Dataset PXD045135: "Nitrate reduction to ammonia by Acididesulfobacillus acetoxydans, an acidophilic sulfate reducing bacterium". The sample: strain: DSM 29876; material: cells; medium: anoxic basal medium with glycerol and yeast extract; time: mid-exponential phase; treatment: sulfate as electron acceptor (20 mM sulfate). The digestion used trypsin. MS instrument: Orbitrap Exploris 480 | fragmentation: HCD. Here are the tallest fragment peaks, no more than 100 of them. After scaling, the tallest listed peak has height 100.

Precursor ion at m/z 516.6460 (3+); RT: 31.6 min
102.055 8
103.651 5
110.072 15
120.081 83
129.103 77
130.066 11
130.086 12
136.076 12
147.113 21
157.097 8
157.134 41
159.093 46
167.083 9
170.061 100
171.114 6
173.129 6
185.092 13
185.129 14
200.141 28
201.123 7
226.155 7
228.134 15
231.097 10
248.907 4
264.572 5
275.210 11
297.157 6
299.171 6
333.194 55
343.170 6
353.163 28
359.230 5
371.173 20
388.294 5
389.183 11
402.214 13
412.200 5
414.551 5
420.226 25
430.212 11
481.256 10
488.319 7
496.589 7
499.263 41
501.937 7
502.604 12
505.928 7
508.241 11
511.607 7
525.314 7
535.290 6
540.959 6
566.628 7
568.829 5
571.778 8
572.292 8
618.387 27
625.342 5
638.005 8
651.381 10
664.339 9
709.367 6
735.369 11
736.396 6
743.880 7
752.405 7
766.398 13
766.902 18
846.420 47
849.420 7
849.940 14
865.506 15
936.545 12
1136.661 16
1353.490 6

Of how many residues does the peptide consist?
Residues: 14.

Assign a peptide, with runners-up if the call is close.
ALNISLATLYNKVK
Confidence: 99%

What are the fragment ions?
* 147.113 = y1
* 488.319 = y4
* 651.381 = y5
* 865.506 = y7
* 936.545 = y8
* 525.314 = y9^2
* 1136.661 = y10
* 568.829 = y10^2
* 185.129 = b2
* 299.171 = b3
* 129.103 = y1-H2O
* 130.086 = y1-NH3
* 157.134 = a2
* 136.076 = imm(Y)